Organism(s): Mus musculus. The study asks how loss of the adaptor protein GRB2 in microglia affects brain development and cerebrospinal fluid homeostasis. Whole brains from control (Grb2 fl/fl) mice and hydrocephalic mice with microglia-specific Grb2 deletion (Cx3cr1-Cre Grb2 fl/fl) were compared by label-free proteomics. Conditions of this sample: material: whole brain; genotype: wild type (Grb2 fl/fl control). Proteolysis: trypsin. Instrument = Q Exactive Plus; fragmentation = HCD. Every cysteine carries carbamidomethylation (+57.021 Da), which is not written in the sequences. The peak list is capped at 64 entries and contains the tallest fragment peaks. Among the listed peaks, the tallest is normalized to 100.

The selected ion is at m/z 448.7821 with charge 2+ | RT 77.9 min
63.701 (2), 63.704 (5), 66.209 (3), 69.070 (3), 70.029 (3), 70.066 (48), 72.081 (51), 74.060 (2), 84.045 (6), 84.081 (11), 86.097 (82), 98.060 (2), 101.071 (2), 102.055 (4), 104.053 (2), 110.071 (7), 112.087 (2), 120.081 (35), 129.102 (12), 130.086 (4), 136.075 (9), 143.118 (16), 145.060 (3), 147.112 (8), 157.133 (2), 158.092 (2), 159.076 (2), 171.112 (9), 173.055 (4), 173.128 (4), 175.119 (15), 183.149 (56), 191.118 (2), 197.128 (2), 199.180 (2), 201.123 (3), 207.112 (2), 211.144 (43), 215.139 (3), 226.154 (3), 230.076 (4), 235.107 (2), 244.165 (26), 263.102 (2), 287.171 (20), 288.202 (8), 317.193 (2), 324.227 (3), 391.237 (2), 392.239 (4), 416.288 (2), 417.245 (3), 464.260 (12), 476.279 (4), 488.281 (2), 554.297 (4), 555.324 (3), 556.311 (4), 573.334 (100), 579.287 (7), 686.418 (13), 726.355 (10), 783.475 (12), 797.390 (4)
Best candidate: IPIPTSLR
Match confidence: confident, 99%
Runners-up: none
Modifications: none
Elemental formula: C41H73N11O11
Error: +0.6 ppm
Intensity explained: 59%
Protein: Large ribosomal subunit protein uL14m (Mrpl14, Q9D1I6)
Taxon: Mus musculus
Order not shown by the fragments: T5-S6
Assigned peaks:
y1 175.119
y2 288.202
y4 476.279
y5 573.334
y5++ 287.171
y6 686.418
y7 783.475
y7++ 392.239
b2 211.144
b3 324.227
y1-NH3 158.092
y5-H2O 555.324
y5-NH3 556.311
a2 183.149
internal SL-CO 173.128
internal SL 201.123
immonium P 70.066
immonium T 74.060
immonium L/I 86.097
immonium R-NH3 112.087
Apparently also in the isolation window: VAFDFAAR/2 at m/z 448.74, with b2 171.112, y3 317.193, y4 464.260, y5 579.287, y6 726.355, y7 797.390